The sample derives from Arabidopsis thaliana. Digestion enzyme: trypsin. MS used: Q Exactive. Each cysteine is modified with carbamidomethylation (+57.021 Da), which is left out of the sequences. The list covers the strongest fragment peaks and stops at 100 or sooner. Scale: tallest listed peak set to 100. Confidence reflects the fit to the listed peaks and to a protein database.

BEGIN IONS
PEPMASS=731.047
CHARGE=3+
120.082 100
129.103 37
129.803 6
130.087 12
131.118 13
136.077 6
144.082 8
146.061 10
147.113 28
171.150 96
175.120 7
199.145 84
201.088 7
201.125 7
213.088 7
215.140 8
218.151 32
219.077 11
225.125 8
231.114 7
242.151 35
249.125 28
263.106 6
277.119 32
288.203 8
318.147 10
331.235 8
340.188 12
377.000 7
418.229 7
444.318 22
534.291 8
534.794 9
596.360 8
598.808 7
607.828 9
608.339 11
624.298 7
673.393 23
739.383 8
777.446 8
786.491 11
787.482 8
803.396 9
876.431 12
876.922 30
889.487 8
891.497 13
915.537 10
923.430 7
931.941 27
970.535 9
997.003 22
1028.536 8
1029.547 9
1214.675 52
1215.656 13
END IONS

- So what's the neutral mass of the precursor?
  Computed: 2190.119 Da. Method: (m/z − 1.00728) × 3.

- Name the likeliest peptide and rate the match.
  #1 VVIQFEDFANHNAFDLLAK (confident, 99%)

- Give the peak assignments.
  Imm-F: 120.082
a2: 171.150
b2: 199.145
y1-H2O: 129.103
internal-IQ: 242.151
y2: 218.151
internal-FE: 277.119
internal-FE-CO: 249.125
y1: 147.113
y16-NH3++: 931.941
y4: 444.318
y17++: 997.003
y8: 891.497
y1-NH3: 130.087
y15++: 876.431
y3: 331.235
y7: 777.446
y2-NH3: 201.125
y11-NH3++: 598.808
internal-DF: 263.106

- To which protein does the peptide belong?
  NADP-dependent malic enzyme 4, chloroplastic (NADP-ME4, Q9CA83), residues 332 to 350; number of other genes with the same peptide: 2.

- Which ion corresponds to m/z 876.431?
  The annotation at m/z 876.431 is y15++, which stands for the last 15 residues (FEDFANHNAFDLLAK), charge 2+.